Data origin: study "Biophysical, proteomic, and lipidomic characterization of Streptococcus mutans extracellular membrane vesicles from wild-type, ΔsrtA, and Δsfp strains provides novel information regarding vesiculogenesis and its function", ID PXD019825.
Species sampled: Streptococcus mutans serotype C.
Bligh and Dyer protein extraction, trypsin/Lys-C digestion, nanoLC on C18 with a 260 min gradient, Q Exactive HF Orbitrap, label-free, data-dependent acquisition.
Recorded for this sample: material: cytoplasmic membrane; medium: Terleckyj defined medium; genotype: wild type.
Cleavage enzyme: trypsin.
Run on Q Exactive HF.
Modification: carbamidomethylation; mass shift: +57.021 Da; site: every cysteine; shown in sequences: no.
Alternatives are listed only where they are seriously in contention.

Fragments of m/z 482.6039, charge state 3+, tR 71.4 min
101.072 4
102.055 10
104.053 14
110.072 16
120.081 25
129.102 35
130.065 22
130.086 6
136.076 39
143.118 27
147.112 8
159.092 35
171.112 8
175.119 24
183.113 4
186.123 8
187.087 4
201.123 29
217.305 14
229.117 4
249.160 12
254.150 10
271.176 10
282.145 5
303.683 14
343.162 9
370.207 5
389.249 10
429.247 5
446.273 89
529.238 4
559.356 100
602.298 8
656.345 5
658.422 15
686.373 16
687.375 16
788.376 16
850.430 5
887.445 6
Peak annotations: 175.119 (y_1+) | 389.249 (y_3+) | 446.273 (y_4+) | 559.356 (y_5+) | 658.422 (y_6+) | 602.298 (b_5+) | 788.376 (b_6+) | 887.445 (b_7+) | 271.176 (y_2-NH3+) | 186.123 (y_3-H2O++) | 429.247 (y_4-NH3+) | 143.118 (int(IG-CO)) | 171.112 (int(IG)) | 201.123 (int(VE-CO)) | 229.117 (int(VE)) | 343.162 (int(NVE)) | 529.238 (int(NVEW)) | 102.055 (imm(E)) | 104.053 (imm(M)) | 159.092 (imm(W))
Putative IDs:
- MKNVEWVIGTLR (near certain)
Mods: none | Error: +2.6 ppm | Matched intensity: 62% | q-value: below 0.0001 | Source protein: NAD(P)H-dependent oxidoreductase (IGS65_002795, A0AAX1K3Y3) | Location: 300-311 | Organism: Streptococcus mutans | Neutral mass: 1444.790 Da